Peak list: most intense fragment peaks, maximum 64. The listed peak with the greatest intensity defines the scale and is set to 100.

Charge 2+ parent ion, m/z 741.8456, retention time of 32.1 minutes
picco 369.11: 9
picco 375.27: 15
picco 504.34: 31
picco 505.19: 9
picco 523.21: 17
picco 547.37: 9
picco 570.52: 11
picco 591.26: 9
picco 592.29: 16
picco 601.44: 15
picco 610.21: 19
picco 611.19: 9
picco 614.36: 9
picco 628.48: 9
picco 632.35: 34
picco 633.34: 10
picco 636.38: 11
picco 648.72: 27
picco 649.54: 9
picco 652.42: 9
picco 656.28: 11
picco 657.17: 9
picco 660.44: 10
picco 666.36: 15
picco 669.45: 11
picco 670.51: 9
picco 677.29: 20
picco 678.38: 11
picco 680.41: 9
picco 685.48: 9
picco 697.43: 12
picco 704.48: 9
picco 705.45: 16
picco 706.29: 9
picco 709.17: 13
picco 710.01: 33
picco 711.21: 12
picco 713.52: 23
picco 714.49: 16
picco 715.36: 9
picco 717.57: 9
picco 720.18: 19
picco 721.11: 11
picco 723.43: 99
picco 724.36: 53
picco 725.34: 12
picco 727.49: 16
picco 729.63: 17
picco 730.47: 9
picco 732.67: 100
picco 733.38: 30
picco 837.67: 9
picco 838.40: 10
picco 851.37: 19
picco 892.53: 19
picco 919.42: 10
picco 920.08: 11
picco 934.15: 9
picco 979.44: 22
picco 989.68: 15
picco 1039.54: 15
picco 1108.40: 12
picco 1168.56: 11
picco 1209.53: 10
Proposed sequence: GEQEM(+15.99)FLQETVR (confident)
Mods: oxidation on M5 | Precursor mass error: -3.6 ppm | Share of listed intensity explained: 32% | Bonds covered: 8 of 11 | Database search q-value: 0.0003
Peak labels: 375.27 -> y3 +TVR | 504.34 -> y4 +E | 632.35 -> y5 +Q | 892.53 -> y7 +FL | 1039.54 -> y8 +M(+15.99) | 1168.56 -> y9 +E | 713.52 -> y11^2 +EQ | 591.26 -> b5 | 851.37 -> b7 +FL | 979.44 -> b8 +Q | 1108.40 -> b9 +E | 1209.53 -> b10 +T | 614.36 -> y5-H2O | 732.67 -> precursor-H2O^2 | 505.19 -> y4 isotope | 633.34 -> y5 isotope

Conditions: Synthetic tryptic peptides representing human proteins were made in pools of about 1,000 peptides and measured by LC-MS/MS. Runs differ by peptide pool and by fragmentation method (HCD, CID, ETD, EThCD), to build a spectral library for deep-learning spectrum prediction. Mass spectrometer Orbitrap Fusion ETD, fragmentation CID. Low-resolution MS/MS; allow 0.5 m/z on fragment masses. These are synthetic peptides, not a digest.